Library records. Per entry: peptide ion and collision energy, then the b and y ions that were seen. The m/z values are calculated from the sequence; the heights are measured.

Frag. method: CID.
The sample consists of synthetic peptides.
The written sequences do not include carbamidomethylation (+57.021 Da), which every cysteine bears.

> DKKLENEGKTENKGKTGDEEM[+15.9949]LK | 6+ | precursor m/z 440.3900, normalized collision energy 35
147.113/7 (y1)
204.120/2 (y3++)
243.158/4 (b4++)
243.469/4 (b6+++)
244.129/5 (b2)
260.197/14 (y2)
268.641/1 (y4++)
305.491/1 (b8+++)
307.679/2 (b5++)
333.162/2 (y5++)
348.189/3 (b9+++)
356.174/4 (y9+++)
364.701/4 (b6++)
372.224/7 (b3)
375.182/44 (y10+++)
381.872/6 (b10+++)
407.232/53 (y3)
417.880/58 (y11+++)
419.187/72 (y7++)
424.886/46 (b11+++)
429.222/41 (b7++)
455.894/100 (y12+++)
457.733/11 (b8++)
469.710/24 (y8++)
485.308/17 (b4)
498.908/13 (y13+++)
505.598/31 (b13+++)
521.780/73 (b9++)
524.606/6 (b14+++)
532.591/30 (y14+++)
533.758/3 (y9++)
536.275/27 (y4)
562.269/37 (y10++)
567.304/8 (b15+++)
572.304/3 (b10++)
575.289/6 (y15+++)
594.296/2 (y16+++)
614.351/11 (b5)
619.994/2 (b17+++)
626.316/3 (y11++)
636.825/3 (b11++)
637.311/2 (y17+++)
658.336/4 (b18+++)
665.317/15 (y5)
675.325/2 (y18+++)
683.338/2 (y12++)
693.847/2 (b12++)
701.350/3 (b19+++)
718.339/1 (y19+++)
728.394/1 (b6)
744.364/3 (b20+++)
747.859/1 (y13++)
780.344/1 (y6)
786.405/1 (b14++)
793.376/1 (b21+++)
798.383/1 (y14++)
831.071/1 (b22+++)
837.366/1 (y7)
857.436/1 (b7)
862.430/1 (y15++)
890.941/1 (y16++)
914.458/1 (b8)
938.414/2 (y8)
1042.553/1 (b9)
1123.530/1 (y10)
1189.561/1 (b21++)

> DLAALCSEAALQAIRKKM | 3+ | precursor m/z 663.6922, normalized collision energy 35
203.628/1 (y3++)
229.118/8 (b2)
278.153/1 (y2)
300.155/8 (b3)
338.220/1 (y5++)
371.193/6 (b4)
406.248/1 (y3)
484.277/5 (b5)
494.310/1 (y8++)
529.829/1 (y9++)
562.349/2 (y4)
565.347/1 (y10++)
629.869/2 (y11++)
644.307/2 (b6)
673.385/7 (y12++)
675.433/1 (y5)
731.339/1 (b7)
746.471/1 (y6)
753.400/43 (y13++)
792.414/1 (b15++)
809.942/55 (y14++)
845.461/64 (y15++)
856.462/1 (b16++)
860.382/1 (b8)
874.529/1 (y7)
880.979/100 (y16++)
920.509/2 (b17++)
931.419/1 (b9)
937.521/1 (y17++)
987.613/1 (y8)
1002.456/1 (b10)
1058.650/1 (y9)
1115.540/1 (b11)
1129.687/1 (y10)
1243.599/1 (b12)
1314.636/1 (b13)
1427.720/1 (b14)

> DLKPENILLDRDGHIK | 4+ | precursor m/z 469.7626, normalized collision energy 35
147.113/1 (y1)
152.097/1 (y4+++)
179.110/1 (b3++)
190.440/1 (y5+++)
199.132/1 (y3++)
227.637/2 (b4++)
227.642/2 (y4++)
229.118/7 (b2)
242.473/1 (y6+++)
260.197/1 (y2)
280.816/1 (y7+++)
285.156/1 (y5++)
292.158/1 (b5++)
318.510/2 (y8+++)
349.179/6 (b6++)
356.205/16 (y9+++)
357.213/2 (b3)
363.206/3 (y6++)
393.900/1 (y10+++)
397.256/2 (y3)
405.721/11 (b7++)
431.914/3 (y11+++)
436.582/2 (b11+++)
454.266/4 (b4)
454.277/4 (y4)
474.924/1 (b12+++)
474.928/1 (y12+++)
493.932/1 (b13+++)
518.805/1 (b9++)
533.804/100 (y9++)
539.618/1 (b14+++)
569.304/1 (y5)
583.309/3 (b5)
587.672/2 (y15+++)
590.346/16 (y10++)
647.367/5 (y11++)
654.370/1 (b11++)
697.352/32 (b6)
711.883/3 (b12++)
711.889/3 (y12++)
725.405/1 (y6)
740.394/1 (b13++)
760.415/1 (y13++)
810.436/13 (b7)
824.462/1 (y14++)
840.432/1 (y7)
865.465/1 (b15++)
881.005/1 (y15++)
923.520/1 (b8)
1066.600/1 (y9)
1151.631/1 (b10)

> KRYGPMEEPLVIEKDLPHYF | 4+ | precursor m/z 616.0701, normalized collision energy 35
201.452/1 (b5+++)
245.132/1 (b6+++)
253.148/1 (b4++)
282.134/1 (y4++)
285.203/2 (b2)
288.146/1 (b7+++)
301.674/3 (b5++)
307.161/1 (y7+++)
329.150/27 (y2)
331.160/1 (b8+++)
350.175/1 (y8+++)
363.511/1 (b9+++)
367.194/6 (b6++)
387.869/1 (y9+++)
396.190/1 (y6++)
401.206/1 (b10+++)
431.716/9 (b7++)
434.229/1 (b11+++)
448.267/1 (b3)
458.587/1 (y11+++)
460.237/7 (y7++)
466.208/7 (y3)
471.923/1 (b12+++)
496.237/44 (b8++)
505.288/2 (b4)
514.938/1 (b13+++)
524.759/3 (y8++)
544.763/3 (b9++)
557.636/2 (b14+++)
563.261/24 (y4)
581.301/11 (y9++)
595.978/22 (b15+++)
601.305/14 (b10++)
602.341/18 (b5)
630.835/7 (y10++)
633.673/8 (b16+++)
650.840/55 (b11++)
652.997/9 (y16+++)
672.005/1 (y17+++)
676.345/9 (y5)
687.377/4 (y11++)
707.382/21 (b12++)
711.710/100 (b18+++)
733.381/5 (b6)
735.903/64 (y12++)
766.065/8 (b19+++)
771.903/33 (b13++)
778.393/15 (y19+++)
791.372/27 (y6)
800.424/13 (y13++)
835.950/4 (b14++)
862.424/5 (b7)
864.946/19 (y14++)
893.464/4 (b15++)
919.467/8 (y7)
930.466/4 (y15++)
950.006/3 (b16++)
978.992/1 (y16++)
991.467/12 (b8)
998.532/2 (b17++)
1007.503/1 (y17++)
1048.510/7 (y8)
1088.519/1 (b9)
1148.593/1 (b19++)
1161.594/5 (y9)
1201.603/1 (b10)
1260.662/1 (y10)
1300.672/1 (b11)
1373.746/1 (y11)
1470.799/1 (y12)

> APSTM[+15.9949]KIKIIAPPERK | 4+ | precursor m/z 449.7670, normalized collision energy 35
147.113/1 (y1)
152.111/1 (y2++)
169.097/2 (b2)
209.459/1 (y5+++)
233.138/1 (y6+++)
256.129/1 (b3)
265.158/1 (y4++)
270.833/1 (y7+++)
303.214/1 (y2)
308.527/1 (y8+++)
313.685/9 (y5++)
316.657/1 (b6++)
329.528/1 (b9+++)
349.203/2 (y6++)
357.177/1 (b4)
367.223/2 (b10+++)
373.199/1 (b7++)
423.253/11 (b12+++)
432.257/100 (y3)
455.604/1 (b13+++)
462.287/2 (y8++)
493.789/2 (b9++)
498.618/2 (b14+++)
504.212/1 (b5)
514.313/6 (y13+++)
526.335/2 (y9++)
529.309/16 (y4)
543.324/35 (y14+++)
550.331/10 (b10++)
550.652/10 (b15+++)
575.675/15 (y15+++)
582.877/4 (y10++)
585.849/20 (b11++)
626.362/7 (y5)
632.307/1 (b6)
634.376/2 (b12++)
646.924/2 (y11++)
697.399/2 (y6)
720.442/1 (y12++)
745.391/2 (b7)
747.423/2 (b14++)
810.483/1 (y7)
814.482/1 (y14++)
873.486/1 (b8)
923.567/1 (y8)
986.570/1 (b9)
1099.654/1 (b10)

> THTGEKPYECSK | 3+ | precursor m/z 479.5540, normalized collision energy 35
147.113/1 (y1)
199.095/1 (b4++)
234.145/1 (y2)
239.114/25 (b2)
262.113/1 (y4++)
340.162/5 (b3)
343.644/1 (y5++)
376.190/2 (b7++)
392.171/29 (y6++)
394.175/2 (y3)
397.183/1 (b4)
456.218/3 (y7++)
457.722/5 (b8++)
520.740/1 (y8++)
522.243/1 (b9++)
523.218/3 (y4)
526.226/4 (b5)
549.250/26 (y9++)
599.774/100 (y10++)
645.775/2 (b11++)
654.321/7 (b6)
668.304/2 (y11++)
686.281/3 (y5)
783.334/10 (y6)
911.429/1 (y7)
1040.472/1 (y8)
1043.479/1 (b9)

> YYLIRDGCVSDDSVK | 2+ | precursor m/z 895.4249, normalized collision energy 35
327.134/23 (b2)
333.213/40 (y3)
440.218/18 (b3)
441.229/4 (b7++)
448.240/63 (y4)
483.713/2 (y9++)
521.245/1 (b8++)
563.267/7 (y5)
614.295/7 (b10++)
619.278/4 (y11++)
650.299/40 (y6)
671.808/3 (b11++)
675.820/6 (y12++)
709.403/21 (b5)
729.322/9 (b12++)
732.362/13 (y13++)
749.368/24 (y7)
772.838/5 (b13++)
822.372/5 (b14++)
824.430/77 (b6)
881.452/15 (b7)
966.420/82 (y9)
1041.482/21 (b8)
1081.447/26 (y10)
1140.551/64 (b9)
1227.583/27 (b10)
1237.548/7 (y11)
1342.610/98 (b11)
1350.632/8 (y12)
1457.637/100 (b12)
1463.716/6 (y13)
1544.669/33 (b13)
1626.779/6 (y14)
1643.737/53 (b14)

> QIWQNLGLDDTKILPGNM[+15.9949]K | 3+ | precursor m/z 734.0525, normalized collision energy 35
233.110/1 (y4++)
242.150/4 (b2)
294.148/2 (y2)
338.178/2 (y6++)
394.720/1 (y7++)
408.191/1 (y3)
428.229/4 (b3)
458.768/3 (y8++)
465.213/1 (y4)
509.292/45 (y9++)
556.288/5 (b4)
562.265/100 (y5)
566.805/16 (y10++)
624.319/16 (y11++)
670.331/5 (b5)
675.349/28 (y6)
680.861/14 (y12++)
706.862/95 (b12++)
709.371/98 (y13++)
763.404/6 (b13++)
765.913/21 (y14++)
783.415/1 (b6)
788.433/19 (y7)
819.946/7 (b14++)
822.935/90 (y15++)
840.436/1 (b7)
886.964/41 (y16++)
896.983/1 (b16++)
916.528/4 (y8)
953.520/4 (b8)
954.005/4 (b17++)
1017.576/2 (y9)
1027.522/5 (b18++)
1036.546/4 (y18++)
1068.547/3 (b9)
1132.603/1 (y10)
1183.574/2 (b10)
1360.714/1 (y12)
1417.736/1 (y13)
1525.801/1 (b13)

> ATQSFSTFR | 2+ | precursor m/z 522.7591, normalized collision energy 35
173.092/5 (b2)
175.119/5 (y1)
301.151/6 (b3)
322.187/11 (y2)
329.171/1 (y5++)
388.183/17 (b4)
423.235/17 (y3)
436.717/100 (y7++)
487.241/18 (y8++)
510.267/68 (y4)
535.251/11 (b5)
622.283/6 (b6)
657.336/39 (y5)
723.331/2 (b7)
744.367/66 (y6)
870.399/2 (b8)
872.426/26 (y7)
973.474/1 (y8)

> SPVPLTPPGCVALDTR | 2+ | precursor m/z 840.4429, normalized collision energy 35
276.167/6 (y2)
284.160/2 (b3)
381.213/2 (b4)
391.194/1 (y3)
446.221/1 (y8++)
494.297/3 (b5)
494.748/3 (y9++)
504.278/1 (y4)
543.274/23 (y10++)
575.315/1 (y5)
593.798/5 (y11++)
595.345/20 (b6)
650.340/1 (y12++)
674.383/2 (y6)
692.398/1 (b7)
698.866/82 (y13++)
748.401/15 (y14++)
796.927/2 (y15++)
846.472/1 (b9)
891.435/2 (y8)
988.488/4 (y9)
1006.503/1 (b10)
1085.541/100 (y10)
1105.571/1 (b11)
1176.608/1 (b12)
1186.589/12 (y11)
1289.692/3 (b13)
1299.673/2 (y12)
1396.725/15 (y13)
1404.719/8 (b14)
1495.794/1 (y14)